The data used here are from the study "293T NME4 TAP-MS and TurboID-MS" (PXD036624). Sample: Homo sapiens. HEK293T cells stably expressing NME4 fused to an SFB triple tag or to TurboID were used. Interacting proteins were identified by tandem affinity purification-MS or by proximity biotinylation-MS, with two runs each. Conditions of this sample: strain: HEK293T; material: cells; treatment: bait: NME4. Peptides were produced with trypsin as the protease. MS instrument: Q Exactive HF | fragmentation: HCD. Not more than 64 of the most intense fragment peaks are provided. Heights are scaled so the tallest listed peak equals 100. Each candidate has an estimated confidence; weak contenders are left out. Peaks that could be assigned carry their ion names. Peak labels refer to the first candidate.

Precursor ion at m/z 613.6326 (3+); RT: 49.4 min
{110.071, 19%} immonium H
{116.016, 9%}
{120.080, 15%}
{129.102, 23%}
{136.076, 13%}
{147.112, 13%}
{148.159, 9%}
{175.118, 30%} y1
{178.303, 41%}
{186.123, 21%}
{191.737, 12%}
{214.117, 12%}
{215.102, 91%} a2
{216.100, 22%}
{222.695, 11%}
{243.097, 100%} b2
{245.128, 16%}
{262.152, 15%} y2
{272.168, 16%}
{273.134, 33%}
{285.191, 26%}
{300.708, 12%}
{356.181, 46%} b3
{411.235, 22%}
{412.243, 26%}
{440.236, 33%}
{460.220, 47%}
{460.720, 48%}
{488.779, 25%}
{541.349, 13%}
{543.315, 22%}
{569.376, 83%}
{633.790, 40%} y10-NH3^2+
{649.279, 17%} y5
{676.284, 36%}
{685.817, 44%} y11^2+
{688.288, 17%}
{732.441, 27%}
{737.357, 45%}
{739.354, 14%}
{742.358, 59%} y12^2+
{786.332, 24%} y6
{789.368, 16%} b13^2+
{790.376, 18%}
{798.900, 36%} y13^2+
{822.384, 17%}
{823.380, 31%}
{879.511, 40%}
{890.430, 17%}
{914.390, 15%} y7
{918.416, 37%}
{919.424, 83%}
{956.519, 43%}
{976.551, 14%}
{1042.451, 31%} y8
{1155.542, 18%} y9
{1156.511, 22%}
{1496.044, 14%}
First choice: (+26)-SELLSQLQQHEEESR 75%; else something else 25%
Measured neutral mass: 1837.876 Da